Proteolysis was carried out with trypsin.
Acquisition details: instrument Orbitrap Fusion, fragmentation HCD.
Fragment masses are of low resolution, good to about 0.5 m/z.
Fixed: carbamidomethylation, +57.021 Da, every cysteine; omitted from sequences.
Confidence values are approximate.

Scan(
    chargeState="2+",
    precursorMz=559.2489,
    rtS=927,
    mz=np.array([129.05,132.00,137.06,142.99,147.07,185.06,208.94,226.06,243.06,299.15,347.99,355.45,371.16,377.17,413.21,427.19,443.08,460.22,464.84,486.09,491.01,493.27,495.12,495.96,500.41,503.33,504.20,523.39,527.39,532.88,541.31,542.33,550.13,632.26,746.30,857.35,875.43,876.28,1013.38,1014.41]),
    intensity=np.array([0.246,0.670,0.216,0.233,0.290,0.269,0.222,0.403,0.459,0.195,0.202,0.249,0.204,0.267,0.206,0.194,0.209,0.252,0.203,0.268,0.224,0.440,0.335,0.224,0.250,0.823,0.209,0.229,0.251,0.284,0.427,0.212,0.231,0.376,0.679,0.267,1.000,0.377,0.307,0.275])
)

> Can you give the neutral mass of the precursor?
That works out to 1116.483 Da: (m/z − 1.00728) × 2.

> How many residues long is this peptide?
Length: 9 residues.

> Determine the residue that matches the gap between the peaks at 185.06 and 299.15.
Peak-to-peak difference 114.09; matches asparagine (N), residue mass 114.04.

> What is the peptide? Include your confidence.
NQENEGFNR[+10.0083]
Conf.: confident

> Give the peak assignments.
185.06 y1 +R[+10.0083]; 299.15 y2 +N; 503.33 y4 +GF; 632.26 y5 +E; 746.30 y6 +N; 875.43 y7 +E; 243.06 b2 +NQ; 486.09 b4 +EN; 857.35 y7-H2O; 226.06 b2-NH3; 550.13 prec-H2O^2; 504.20 y4 isotope; 876.28 y7 isotope